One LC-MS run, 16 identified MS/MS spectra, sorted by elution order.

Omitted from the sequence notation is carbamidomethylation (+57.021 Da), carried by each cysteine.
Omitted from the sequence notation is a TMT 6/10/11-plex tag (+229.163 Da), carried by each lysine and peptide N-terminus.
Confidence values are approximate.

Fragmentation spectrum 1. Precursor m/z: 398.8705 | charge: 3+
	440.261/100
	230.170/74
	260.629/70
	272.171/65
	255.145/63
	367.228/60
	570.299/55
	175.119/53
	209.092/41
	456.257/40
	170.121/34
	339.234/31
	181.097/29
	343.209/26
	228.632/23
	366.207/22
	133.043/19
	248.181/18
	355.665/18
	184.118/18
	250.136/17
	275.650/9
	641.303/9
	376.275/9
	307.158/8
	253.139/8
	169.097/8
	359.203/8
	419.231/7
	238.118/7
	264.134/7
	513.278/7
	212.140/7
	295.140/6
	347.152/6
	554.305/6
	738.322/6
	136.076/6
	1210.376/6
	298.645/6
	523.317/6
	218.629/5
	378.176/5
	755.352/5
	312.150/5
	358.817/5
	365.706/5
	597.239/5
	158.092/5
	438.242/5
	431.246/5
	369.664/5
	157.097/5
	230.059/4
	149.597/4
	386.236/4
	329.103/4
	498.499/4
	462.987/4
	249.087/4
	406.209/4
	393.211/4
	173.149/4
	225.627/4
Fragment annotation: y1 +R (175.119), y2 +P (272.171), y3 +A (343.209), y4 +P (440.261), y5 +N (554.305), b1 +H (367.228), b1(2+) (184.118), b2(2+) +C (264.134), b3 +N (641.303), b4 +N (755.352), b4(2+) (378.176), y1-17 (158.092), y2-17 (255.145), b3-18(2+) (312.150), b4-17 (738.322), b4-17(2+) (369.664), a1 (339.234), internal PA (169.097), C(cam) immonium (133.043), intact tag (230.170)
Best hit: HCNNPAPR, firm, 99%
PTMs: only the fixed ones | Intensity explained: 51% | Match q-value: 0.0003 | Taxon: Homo sapiens | Order not shown by the fragments: none

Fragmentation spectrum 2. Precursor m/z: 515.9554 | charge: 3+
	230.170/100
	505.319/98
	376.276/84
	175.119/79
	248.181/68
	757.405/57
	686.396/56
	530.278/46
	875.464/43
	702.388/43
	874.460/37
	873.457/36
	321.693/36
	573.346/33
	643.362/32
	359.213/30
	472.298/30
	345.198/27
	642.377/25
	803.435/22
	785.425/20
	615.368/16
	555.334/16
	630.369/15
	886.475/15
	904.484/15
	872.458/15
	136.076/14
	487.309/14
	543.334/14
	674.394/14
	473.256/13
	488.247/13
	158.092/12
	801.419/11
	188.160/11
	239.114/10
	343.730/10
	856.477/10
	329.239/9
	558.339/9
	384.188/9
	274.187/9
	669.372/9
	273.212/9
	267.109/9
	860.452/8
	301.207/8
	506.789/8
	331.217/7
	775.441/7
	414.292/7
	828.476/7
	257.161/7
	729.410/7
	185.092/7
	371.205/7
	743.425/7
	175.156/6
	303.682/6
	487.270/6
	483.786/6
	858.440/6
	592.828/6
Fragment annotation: y1 +K (376.276), y2 +E (505.319), y3 +H (642.377), y3(2+) (321.693), y4 +T (743.425), b1 +E (359.213), b2 +L (472.298), b3 +T (573.346), b4 +E (702.388), b5 +T (803.435), b6 +T (904.484), y2-18 (487.309), b3-18 (555.334), b5-18 (785.425), b6-18 (886.475), a1 (331.217), a4 (674.394), a5 (775.441), intact tag (230.170)
Best hit: ELTETTHEK, firm, 99%
PTMs: only the fixed ones | Intensity explained: 43% | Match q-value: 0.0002 | Taxon: Homo sapiens | Order not shown by the fragments: none

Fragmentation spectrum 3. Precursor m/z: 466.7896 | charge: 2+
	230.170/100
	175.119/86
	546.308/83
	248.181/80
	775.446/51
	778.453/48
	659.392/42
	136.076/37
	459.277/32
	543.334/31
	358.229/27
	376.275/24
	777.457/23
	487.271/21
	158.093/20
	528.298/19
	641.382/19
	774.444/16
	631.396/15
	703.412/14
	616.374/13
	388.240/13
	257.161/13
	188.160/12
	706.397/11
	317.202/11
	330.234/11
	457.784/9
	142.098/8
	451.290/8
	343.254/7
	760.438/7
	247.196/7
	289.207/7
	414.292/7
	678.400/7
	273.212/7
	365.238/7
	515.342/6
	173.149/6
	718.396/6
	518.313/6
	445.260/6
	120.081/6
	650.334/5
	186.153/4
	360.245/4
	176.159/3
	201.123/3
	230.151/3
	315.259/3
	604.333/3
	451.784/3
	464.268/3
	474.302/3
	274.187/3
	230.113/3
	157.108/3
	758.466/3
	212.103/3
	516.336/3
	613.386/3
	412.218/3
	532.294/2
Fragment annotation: y1 +R (175.119), y2 +V (274.187), y4 +SL (474.302), y6 +AA (616.374), b1 +S (317.202), b2 +A (388.240), b3 +A (459.277), b4 +S (546.308), b5 +L (659.392), b6 +V (758.466), y1-18 (157.108), y1-17 (158.093), y2-17 (257.161), b4-18 (528.298), b5-18 (641.382), a1 (289.207), a2 (360.245), a4 (518.313), a5 (631.396), precursor-18(2+) (457.784), internal AAS-18 (212.103), internal AAS (230.113), intact tag (230.170)
Best hit: SAASLVR, good, 95%
PTMs: only the fixed ones | Intensity explained: 48% | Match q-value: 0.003 | Taxon: Homo sapiens | Order not shown by the fragments: none

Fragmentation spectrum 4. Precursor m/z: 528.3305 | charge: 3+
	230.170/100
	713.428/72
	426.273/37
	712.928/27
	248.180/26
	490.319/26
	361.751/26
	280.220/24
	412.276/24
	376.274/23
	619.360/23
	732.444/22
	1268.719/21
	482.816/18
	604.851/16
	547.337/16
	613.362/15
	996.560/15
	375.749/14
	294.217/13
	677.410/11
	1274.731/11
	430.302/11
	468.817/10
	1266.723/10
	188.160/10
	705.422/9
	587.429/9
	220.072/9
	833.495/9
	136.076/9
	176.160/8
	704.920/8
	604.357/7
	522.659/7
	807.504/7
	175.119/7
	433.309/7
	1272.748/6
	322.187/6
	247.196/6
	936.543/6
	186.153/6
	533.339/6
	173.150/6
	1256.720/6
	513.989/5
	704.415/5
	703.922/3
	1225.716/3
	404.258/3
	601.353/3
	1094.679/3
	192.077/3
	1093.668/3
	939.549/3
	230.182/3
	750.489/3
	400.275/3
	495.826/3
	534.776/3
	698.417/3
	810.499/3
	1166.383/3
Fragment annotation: y1 +K (376.274), y2 +N (490.319), y3 +E (619.360), y4 +L (732.444), y5 +T (833.495), y6 +Y (996.560), b1 +K (587.429), b1(2+) (294.217), b2 +Y (750.489), b2(2+) (375.749), b3(2+) +T (426.273), b4(2+) +L (482.816), b5 +E (1093.668), b5(2+) (547.337), b6(2+) +N (604.357), y3-18 (601.353), precursor-17(3+) (522.659), Y immonium (136.076), intact tag (230.170), b5 M+1 (1094.679)
Best hit: KYTLENK, firm, 99%
PTMs: only the fixed ones | Intensity explained: 44% | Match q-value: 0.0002 | Taxon: Homo sapiens | Order not shown by the fragments: none

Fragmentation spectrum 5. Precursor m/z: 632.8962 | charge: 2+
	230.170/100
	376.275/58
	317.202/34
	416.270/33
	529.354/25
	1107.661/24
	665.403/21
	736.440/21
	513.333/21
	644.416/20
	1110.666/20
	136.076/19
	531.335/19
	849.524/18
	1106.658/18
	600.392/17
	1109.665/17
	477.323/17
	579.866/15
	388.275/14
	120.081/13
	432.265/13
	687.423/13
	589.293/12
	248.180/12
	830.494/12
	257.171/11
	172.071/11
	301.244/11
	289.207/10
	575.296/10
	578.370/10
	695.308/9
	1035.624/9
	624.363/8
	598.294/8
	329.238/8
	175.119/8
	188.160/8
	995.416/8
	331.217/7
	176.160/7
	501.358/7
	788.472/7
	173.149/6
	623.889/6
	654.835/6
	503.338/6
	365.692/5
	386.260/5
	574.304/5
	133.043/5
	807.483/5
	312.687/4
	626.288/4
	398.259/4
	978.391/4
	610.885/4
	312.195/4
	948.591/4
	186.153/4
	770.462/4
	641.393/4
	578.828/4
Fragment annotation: y1 +K (376.275), y2 +T (477.323), y3 +T (578.370), y4 +S (665.403), y5 +A (736.440), y6 +L (849.524), y7 +V (948.591), b1 +S (317.202), b2 +V (416.270), b3 +L (529.354), b4 +A (600.392), b5 +S (687.423), b6 +T (788.472), b2-18 (398.259), b6-18 (770.462), a1 (289.207), a2 (388.275), a3 (501.358), precursor-18(2+) (623.889), intact tag (230.170)
Best hit: SVLASTTK, firm, 99%
PTMs: only the fixed ones | Intensity explained: 49% | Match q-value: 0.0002 | Taxon: Homo sapiens | Order not shown by the fragments: none

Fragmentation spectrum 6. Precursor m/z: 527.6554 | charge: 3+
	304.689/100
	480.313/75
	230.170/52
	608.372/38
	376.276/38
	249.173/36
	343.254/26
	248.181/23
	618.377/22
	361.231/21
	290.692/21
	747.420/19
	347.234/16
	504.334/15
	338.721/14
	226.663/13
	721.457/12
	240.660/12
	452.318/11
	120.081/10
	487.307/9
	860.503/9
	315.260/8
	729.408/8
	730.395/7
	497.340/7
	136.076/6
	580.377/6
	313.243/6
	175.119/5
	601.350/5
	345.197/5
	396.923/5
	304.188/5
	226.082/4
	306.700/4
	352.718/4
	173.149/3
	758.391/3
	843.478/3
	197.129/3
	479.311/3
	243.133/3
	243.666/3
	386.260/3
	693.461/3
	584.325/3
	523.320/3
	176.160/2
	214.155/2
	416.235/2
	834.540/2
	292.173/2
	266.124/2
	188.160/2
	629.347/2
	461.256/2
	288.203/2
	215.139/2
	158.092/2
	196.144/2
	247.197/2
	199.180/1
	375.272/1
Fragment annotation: y1 +K (376.276), y2 +Q (504.334), y3 +N (618.377), y4 +E (747.420), y5 +L (860.503), b1 +L (343.254), b2 +H (480.313), b2(2+) (240.660), b3 +Q (608.372), b3(2+) (304.689), b4 +L (721.457), b4(2+) (361.231), b5 +L (834.540), y3-17 (601.350), y4-18 (729.408), y4-17 (730.395), y5-17 (843.478), b4-17(2+) (352.718), a1 (315.260), a2 (452.318), a3 (580.377), a4 (693.461), internal LE-28 (215.139), internal LE (243.133), internal HQ (266.124), intact tag (230.170)
Best hit: LHQLLENQK, firm, 99%
PTMs: only the fixed ones | Intensity explained: 68% | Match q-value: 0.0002 | Taxon: Homo sapiens | Order not shown by the fragments: none

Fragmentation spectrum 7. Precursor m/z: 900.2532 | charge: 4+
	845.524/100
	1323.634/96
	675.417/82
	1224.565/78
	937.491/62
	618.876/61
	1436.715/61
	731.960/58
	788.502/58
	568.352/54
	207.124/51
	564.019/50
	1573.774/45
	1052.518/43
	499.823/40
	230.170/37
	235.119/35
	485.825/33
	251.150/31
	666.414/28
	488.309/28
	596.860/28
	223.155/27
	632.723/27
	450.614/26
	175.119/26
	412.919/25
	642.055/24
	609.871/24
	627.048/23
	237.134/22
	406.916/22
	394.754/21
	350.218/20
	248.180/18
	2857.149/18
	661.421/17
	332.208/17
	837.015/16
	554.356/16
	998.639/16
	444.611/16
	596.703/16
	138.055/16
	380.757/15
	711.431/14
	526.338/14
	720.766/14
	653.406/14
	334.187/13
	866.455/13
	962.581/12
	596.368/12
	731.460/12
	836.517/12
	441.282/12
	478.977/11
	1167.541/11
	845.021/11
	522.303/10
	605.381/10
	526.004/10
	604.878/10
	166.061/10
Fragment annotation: y1 +R (175.119), y4 +AYI (522.303), y7 +ACI (866.455), y8 +A (937.491), y9 +D (1052.518), b3 +NSK (788.502), b3(2+) (394.754), b5 +PI (998.639), b5(2+) (499.823), b6(2+) +H (568.352), b7(2+) +T (618.876), b7(3+) (412.919), b7-18(2+) (609.871), internal PHV (334.187), internal HVI (350.218), intact tag (230.170)
Best hit: NSKPIHTTILNPHVHVIGEDAACIAYIR, good, 90%
PTMs: only the fixed ones | Intensity explained: 28% | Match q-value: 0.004 | Order not shown by the fragments: N1-K3, P4-I5, T8-E19, A22-I24, A25-I27

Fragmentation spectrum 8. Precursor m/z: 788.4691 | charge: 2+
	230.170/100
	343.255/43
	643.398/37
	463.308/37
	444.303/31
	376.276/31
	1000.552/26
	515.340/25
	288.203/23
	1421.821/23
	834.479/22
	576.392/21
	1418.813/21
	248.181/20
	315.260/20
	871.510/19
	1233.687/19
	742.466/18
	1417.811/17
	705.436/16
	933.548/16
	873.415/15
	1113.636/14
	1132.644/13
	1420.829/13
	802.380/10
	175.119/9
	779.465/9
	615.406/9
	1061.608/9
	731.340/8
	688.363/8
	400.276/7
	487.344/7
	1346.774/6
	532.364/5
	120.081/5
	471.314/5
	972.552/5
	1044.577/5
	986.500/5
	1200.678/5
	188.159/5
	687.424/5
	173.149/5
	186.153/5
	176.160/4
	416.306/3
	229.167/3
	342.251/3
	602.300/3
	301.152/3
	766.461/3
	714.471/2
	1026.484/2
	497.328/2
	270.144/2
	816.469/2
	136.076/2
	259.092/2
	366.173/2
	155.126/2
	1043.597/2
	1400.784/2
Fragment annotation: y1 +K (376.276), y2 +S (463.308), y3 +L (576.392), y4 +E (705.436), y5 +E (834.479), y6 +V (933.548), y7 +Q (1061.608), y8 +A (1132.644), y9 +T (1233.687), b1 +L (343.255), b2 +T (444.303), b3 +A (515.340), b4 +Q (643.398), b5 +V (742.466), b6 +E (871.510), b7 +E (1000.552), b8 +L (1113.636), b9 +S (1200.678), y4-18 (687.424), y5-18 (816.469), y7-18 (1043.597), y7-17 (1044.577), b3-18 (497.328), a1 (315.260), a2 (416.306), a3 (487.344), a4 (615.406), a5 (714.471), a7 (972.552), precursor-18(2+) (779.465), internal EE (259.092), internal TAQ (301.152), intact tag (230.170)
Best hit: LTAQVEELSK, firm, 99%
PTMs: only the fixed ones | Intensity explained: 71% | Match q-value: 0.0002 | Taxon: Homo sapiens | Order not shown by the fragments: none

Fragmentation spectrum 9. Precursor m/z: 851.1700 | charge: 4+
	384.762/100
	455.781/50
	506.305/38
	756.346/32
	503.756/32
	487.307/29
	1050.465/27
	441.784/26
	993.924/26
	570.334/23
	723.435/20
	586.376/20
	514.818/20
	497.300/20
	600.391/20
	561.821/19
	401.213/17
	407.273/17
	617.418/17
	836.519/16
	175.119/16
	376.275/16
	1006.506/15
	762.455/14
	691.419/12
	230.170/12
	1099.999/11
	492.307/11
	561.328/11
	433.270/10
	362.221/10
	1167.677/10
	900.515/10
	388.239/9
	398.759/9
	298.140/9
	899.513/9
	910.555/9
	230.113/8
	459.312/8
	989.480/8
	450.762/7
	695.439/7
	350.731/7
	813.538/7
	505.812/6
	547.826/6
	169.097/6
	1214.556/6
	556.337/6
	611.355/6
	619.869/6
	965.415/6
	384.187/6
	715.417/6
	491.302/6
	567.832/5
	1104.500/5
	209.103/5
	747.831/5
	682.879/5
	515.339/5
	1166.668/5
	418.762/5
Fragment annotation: y1 +R (175.119), y3 +PE (401.213), y8 (1006.506), y8(2+) (503.756), y12(2+) (756.346), y16(2+) (965.415), y17(2+) +G (993.924), y18(2+) +L (1050.465), y19(2+) +V (1099.999), y21(2+) +TQ (1214.556), b2 +GT (388.239), b3 +V (487.307), b4 +L (600.391), y3-17 (384.187), y8-17 (989.480), y9-17 (1104.500), y12-17(2+) (747.831), b7-64 (910.555), a3 (459.312), intact tag (230.170)
Best hit: GTVLM[Oxidation]LNTQVLGSSEDNFEDSSQFRPER, good, 90%
PTMs: oxidation on M5 | Intensity explained: 32% | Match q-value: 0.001 | Taxon: Homo sapiens | Order not shown by the fragments: G1-T2, M5-N7, T8-Q9, S13-D16, N17-D20, S21-R25, P26-E27

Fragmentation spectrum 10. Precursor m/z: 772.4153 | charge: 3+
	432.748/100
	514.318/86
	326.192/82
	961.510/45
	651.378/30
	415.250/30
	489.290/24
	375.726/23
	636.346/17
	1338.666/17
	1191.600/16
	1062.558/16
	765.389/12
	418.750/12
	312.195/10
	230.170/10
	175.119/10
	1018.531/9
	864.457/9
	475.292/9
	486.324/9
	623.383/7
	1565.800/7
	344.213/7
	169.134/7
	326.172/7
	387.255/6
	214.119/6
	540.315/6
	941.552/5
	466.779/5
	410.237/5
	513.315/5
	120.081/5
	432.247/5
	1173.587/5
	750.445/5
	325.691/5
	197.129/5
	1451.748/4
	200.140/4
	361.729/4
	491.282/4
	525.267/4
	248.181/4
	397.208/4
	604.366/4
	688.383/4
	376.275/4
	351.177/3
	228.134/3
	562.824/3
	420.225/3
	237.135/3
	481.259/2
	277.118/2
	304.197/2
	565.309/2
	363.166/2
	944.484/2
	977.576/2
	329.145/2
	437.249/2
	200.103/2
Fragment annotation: y1 +R (175.119), y3 +YV (437.249), y4 +Q (565.309), y5 +A (636.346), y6 +E (765.389), y7 +V (864.457), y8 +P (961.510), y8(2+) (481.259), y9 +T (1062.558), y10 +E (1191.600), y11 +F (1338.666), y12 +L (1451.748), y13 +N (1565.800), b1 +N (344.213), b2 +A (415.250), b3 +V (514.318), b4 +H (651.378), b4(2+) (326.192), b5 +V (750.445), b5(2+) (375.726), b6(2+) +N (432.748), b7 +L (977.576), b7(2+) (489.290), b8(2+) +F (562.824), y3-17 (420.225), y8-17 (944.484), y10-18 (1173.587), a2 (387.255), a3 (486.324), a4 (623.383), internal PV-28 (169.134), internal PV (197.129), internal AQ (200.103), internal NL-28 (200.140), internal VN (214.119), internal NL (228.134), internal VH (237.135), internal FE (277.118), internal PVE (326.172), internal EAQ (329.145), internal HVN (351.177), internal AQY (363.166), internal PVEA (397.208), internal PVEAQ (525.267), F immonium (120.081), intact tag (230.170)
Best hit: NAVHVNLFETPVEAQYVR, firm, 99%
PTMs: only the fixed ones | Intensity explained: 86% | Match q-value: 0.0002 | Taxon: Homo sapiens | Order not shown by the fragments: Y16-V17

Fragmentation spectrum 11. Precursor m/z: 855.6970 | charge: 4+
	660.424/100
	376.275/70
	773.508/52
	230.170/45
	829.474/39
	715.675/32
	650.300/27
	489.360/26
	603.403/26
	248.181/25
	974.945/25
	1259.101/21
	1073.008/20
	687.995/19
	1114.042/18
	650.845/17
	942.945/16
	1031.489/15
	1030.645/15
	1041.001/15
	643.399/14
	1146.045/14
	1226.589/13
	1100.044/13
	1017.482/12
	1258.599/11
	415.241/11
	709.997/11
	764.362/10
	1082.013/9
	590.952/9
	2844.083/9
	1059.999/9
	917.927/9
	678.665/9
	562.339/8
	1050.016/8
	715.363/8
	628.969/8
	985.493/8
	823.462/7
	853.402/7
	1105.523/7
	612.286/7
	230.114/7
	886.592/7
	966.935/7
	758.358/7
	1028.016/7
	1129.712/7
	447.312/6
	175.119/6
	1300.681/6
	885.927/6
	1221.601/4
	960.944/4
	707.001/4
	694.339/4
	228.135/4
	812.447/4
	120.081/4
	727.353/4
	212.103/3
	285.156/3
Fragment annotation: y1 +K (376.275), y2 +L (489.360), y3 +N (603.403), y4 +G (660.424), y5 +L (773.508), y6 +I (886.592), y8 +GS (1030.645), y9 +V (1129.712), b5 (829.474), b5(2+) (415.241), b9 (1300.681), b9(2+) (650.845), b10(2+) +E (715.363), b12(2+) +M[Oxidation]E (853.402), b13(2+) +E (917.927), b13(3+) (612.286), b14(2+) +N (974.945), b14(3+) (650.300), b15(2+) +L (1031.489), b15(3+) (687.995), b16(2+) +T (1082.013), b17(2+) +Q (1146.045), b17(3+) (764.362), y4-17 (643.399), b5-17 (812.447), b16-18(2+) (1073.008), b20-18(2+) (1258.599), b20-17(2+) (1259.101), internal TQ-18 (212.103), internal NL (228.135), internal TQ (230.114), internal QVG (285.156), intact tag (230.170)
Best hit: RITNDAREDEM[Oxidation]EENLTQVGSILGNLK, good, 90%
PTMs: oxidation on M11 | Intensity explained: 69% | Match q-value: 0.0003 | Taxon: Homo sapiens | Order not shown by the fragments: R1-D5, A6-D9, M11-E12, G19-S20

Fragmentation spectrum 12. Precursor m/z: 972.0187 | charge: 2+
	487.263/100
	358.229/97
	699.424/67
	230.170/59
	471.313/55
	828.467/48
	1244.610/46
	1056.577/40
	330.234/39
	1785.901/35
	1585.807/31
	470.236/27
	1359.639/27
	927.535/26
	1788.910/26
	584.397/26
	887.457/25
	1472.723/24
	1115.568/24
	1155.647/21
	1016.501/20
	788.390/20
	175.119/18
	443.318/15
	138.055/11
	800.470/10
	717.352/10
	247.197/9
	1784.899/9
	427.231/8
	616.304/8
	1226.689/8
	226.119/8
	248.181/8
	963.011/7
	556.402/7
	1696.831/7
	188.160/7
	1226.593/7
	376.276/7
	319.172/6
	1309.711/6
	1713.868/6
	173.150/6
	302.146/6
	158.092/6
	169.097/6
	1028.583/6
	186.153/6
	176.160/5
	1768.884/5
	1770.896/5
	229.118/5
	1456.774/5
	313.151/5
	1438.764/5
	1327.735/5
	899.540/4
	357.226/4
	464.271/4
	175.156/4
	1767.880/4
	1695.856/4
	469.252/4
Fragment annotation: y1 +R (175.119), y3 +GS (319.172), y5 +PA (487.263), y6 +E (616.304), y7 +T (717.352), y8 +A (788.390), y9 +V (887.457), y10 +E (1016.501), y11 +V (1115.568), y12 +E (1244.610), y13 +D (1359.639), y14 +L (1472.723), y15 +L (1585.807), b1 +Q (358.229), b2 +L (471.313), b3 +L (584.397), b4 +D (699.424), b5 +E (828.467), b6 +V (927.535), b7 +E (1056.577), b8 +V (1155.647), b9 +A (1226.689), b10 +T (1327.735), b11 +E (1456.774), y1-17 (158.092), y3-17 (302.146), y5-18 (469.252), y5-17 (470.236), y12-18 (1226.593), b10-18 (1309.711), b11-18 (1438.764), a1 (330.234), a2 (443.318), a3 (556.402), a5 (800.470), a6 (899.540), a7 (1028.583), precursor-18(2+) (963.011), internal PA (169.097), internal PAG (226.119), internal LD (229.118), internal PAGS (313.151), intact tag (230.170)
Best hit: QLLDEVEVATEPAGSR, firm, 99%
PTMs: only the fixed ones | Intensity explained: 84% | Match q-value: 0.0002 | Taxon: Homo sapiens | Order not shown by the fragments: P12-A13, G14-S15

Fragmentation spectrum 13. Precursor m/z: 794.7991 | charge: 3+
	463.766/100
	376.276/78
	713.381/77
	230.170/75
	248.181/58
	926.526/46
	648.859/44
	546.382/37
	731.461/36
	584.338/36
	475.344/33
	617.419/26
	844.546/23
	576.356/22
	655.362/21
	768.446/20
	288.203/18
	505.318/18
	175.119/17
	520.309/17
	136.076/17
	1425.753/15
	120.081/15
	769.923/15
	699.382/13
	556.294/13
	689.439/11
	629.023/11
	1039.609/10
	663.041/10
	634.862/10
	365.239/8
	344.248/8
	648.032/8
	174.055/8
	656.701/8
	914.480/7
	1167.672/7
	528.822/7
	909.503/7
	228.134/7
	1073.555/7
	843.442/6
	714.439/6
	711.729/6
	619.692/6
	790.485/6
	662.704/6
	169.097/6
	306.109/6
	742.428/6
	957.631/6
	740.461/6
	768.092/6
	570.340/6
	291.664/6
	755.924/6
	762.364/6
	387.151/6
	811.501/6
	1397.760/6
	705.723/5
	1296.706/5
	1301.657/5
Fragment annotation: y1 +K (376.276), y2 +V (475.344), y3 +A (546.382), y4 +A (617.419), y5 +N (731.461), y6 +L (844.546), y7 +I (957.631), b5 (740.461), b6 +A (811.501), b7 +D (926.526), b7(2+) (463.766), b8 +I (1039.609), b8(2+) (520.309), b9 +Q (1167.672), b9(2+) (584.338), b10 +E (1296.706), b10(2+) (648.859), b11 +E (1425.753), b11(2+) (713.381), b12(2+) +I (769.923), y5-17 (714.439), b7-17 (909.503), a11 (1397.760), internal LN (228.134), internal QEE (387.151), intact tag (230.170)
Best hit: RASPVADIQEEILNAAVK, firm, 99%
PTMs: only the fixed ones | Intensity explained: 63% | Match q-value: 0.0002 | Taxon: Homo sapiens | Order not shown by the fragments: R1-V5

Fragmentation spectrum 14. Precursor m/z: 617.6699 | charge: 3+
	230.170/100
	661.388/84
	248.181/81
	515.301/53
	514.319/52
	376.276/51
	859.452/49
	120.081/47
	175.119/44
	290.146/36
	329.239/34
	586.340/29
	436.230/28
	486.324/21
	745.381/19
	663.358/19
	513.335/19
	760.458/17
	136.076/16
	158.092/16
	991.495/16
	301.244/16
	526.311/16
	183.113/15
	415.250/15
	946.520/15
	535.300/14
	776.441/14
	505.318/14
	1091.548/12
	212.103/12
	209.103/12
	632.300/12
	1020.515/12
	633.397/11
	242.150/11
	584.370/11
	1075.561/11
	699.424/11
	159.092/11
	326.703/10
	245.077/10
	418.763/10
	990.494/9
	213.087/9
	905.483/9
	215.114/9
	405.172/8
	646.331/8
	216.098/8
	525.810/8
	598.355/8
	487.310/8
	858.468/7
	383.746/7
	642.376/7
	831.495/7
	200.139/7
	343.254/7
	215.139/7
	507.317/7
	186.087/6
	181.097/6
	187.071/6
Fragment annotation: y1 +R (175.119), y4 +GFG (436.230), y5 +V (535.300), y6 +Q (663.358), y7 +I (776.441), y8 +E (905.483), y9 +D (1020.515), y10 +A (1091.548), b3 +AGG (415.250), b4 +V (514.319), b5 +F (661.388), b6 +V (760.458), b7 +A (831.495), b8 +D (946.520), b9 +E (1075.561), y1-17 (158.092), y2-17 (215.114), y6-17 (646.331), a4 (486.324), a5 (633.397), F immonium (120.081), intact tag (230.170)
Best hit: AGGVFVADEIQVGFGR, firm, 99%
PTMs: only the fixed ones | Intensity explained: 45% | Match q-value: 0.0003 | Taxon: Homo sapiens | Order not shown by the fragments: A1-G3, G13-G15

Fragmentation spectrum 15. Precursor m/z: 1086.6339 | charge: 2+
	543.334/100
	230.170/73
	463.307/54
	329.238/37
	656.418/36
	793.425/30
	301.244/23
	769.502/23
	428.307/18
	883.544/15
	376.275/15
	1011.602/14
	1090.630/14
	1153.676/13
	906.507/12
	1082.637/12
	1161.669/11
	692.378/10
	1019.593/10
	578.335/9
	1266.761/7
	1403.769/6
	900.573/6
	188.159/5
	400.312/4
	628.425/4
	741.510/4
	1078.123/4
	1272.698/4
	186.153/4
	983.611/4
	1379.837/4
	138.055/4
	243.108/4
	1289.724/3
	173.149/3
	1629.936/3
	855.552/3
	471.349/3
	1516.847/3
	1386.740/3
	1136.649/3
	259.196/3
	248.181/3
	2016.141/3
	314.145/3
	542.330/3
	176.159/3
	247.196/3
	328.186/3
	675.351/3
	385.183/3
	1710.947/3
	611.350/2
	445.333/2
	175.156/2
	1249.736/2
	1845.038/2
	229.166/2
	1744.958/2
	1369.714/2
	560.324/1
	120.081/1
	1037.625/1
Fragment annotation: y1 +K (376.275), y2 +S (463.307), y3 +D (578.335), y4 +N (692.378), y5 +T (793.425), y6 +I (906.507), y7 +L (1019.593), y8 +A (1090.630), y9 +A (1161.669), y10 +Q (1289.724), y11 +N (1403.769), y12 +L (1516.847), y13 +L (1629.936), y14 +D (1744.958), b1 +V (329.238), b2 +V (428.307), b3 +D (543.334), b4 +L (656.418), b5 +L (769.502), b6 +N (883.544), b7 +Q (1011.602), b8 +A (1082.637), b9 +A (1153.676), b10 +L (1266.761), b11 +I (1379.837), y3-18 (560.324), y4-17 (675.351), y10-17 (1272.698), y11-17 (1386.740), b9-17 (1136.649), b10-17 (1249.736), a1 (301.244), a2 (400.312), a4 (628.425), a5 (741.510), a6 (855.552), a7 (983.611), precursor-17(2+) (1078.123), internal NQ (243.108), internal NQA (314.145), internal VDL (328.186), internal NQAA (385.183), intact tag (230.170)
Best hit: VVDLLNQAALITNDSK, firm, 99%
PTMs: only the fixed ones | Intensity explained: 91% | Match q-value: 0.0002 | Taxon: Homo sapiens | Order not shown by the fragments: none

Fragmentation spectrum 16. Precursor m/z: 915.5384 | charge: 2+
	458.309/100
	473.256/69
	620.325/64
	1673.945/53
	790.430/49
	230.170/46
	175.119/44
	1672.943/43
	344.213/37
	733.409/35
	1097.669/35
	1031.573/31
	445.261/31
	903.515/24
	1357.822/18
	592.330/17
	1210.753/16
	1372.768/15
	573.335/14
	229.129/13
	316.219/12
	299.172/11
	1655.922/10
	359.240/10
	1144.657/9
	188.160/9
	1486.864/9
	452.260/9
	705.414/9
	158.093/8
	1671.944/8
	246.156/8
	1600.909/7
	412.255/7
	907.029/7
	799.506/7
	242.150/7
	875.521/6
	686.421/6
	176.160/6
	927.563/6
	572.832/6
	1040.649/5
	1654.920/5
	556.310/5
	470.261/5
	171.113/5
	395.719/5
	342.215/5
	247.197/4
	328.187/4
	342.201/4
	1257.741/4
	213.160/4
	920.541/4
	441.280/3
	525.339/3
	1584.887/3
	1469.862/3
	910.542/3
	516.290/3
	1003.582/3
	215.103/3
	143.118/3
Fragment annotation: y1 +R (175.119), y2 +A (246.156), y3 +L (359.240), y4 +V (458.309), y5 +D (573.335), y6 +L (686.421), y7 +L (799.506), y8 +Q (927.563), y9 +L (1040.649), y10 +G (1097.669), y11 +I (1210.753), y12 +F (1357.822), y13 +E (1486.864), b1 +N (344.213), b2 +E (473.256), b3 +F (620.325), b4 +I (733.409), b5 +G (790.430), b6 +L (903.515), b7 +Q (1031.573), b8 +L (1144.657), b9 +L (1257.741), b10 +D (1372.768), y1-17 (158.093), y2-17 (229.129), y3-17 (342.215), y4-17 (441.280), y5-17 (556.310), y8-17 (910.542), a1 (316.219), a2 (445.261), a3 (592.330), a4 (705.414), a6 (875.521), a7 (1003.582), precursor-17(2+) (907.029), internal IG-28 (143.118), internal IG (171.113), internal VL (213.160), internal DV (215.103), internal LQ (242.150), internal GLQ (299.172), internal LDV (328.187), internal LLD (342.201), internal IGLQ (412.255), internal QLLD (470.261), intact tag (230.170)
Best hit: NEFIGLQLLDVLAR, firm, 99%
PTMs: only the fixed ones | Intensity explained: 82% | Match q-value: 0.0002 | Taxon: Homo sapiens | Order not shown by the fragments: none

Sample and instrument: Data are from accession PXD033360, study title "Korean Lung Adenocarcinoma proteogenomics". The sample is from Homo sapiens. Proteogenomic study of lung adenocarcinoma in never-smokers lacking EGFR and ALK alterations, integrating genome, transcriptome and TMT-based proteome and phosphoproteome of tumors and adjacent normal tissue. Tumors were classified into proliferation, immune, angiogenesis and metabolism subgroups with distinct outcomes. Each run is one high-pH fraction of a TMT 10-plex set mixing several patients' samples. Conditions of this sample: material: lung tissue; clinical group: never-smoker lung adenocarcinoma without EGFR or ALK alteration; extract: tryptic peptides, high-pH reversed-phase fraction, global proteome; fraction: 19. Protein digestion was performed with trypsin. Peptides were fragmented with HCD and the spectra were recorded on Q Exactive.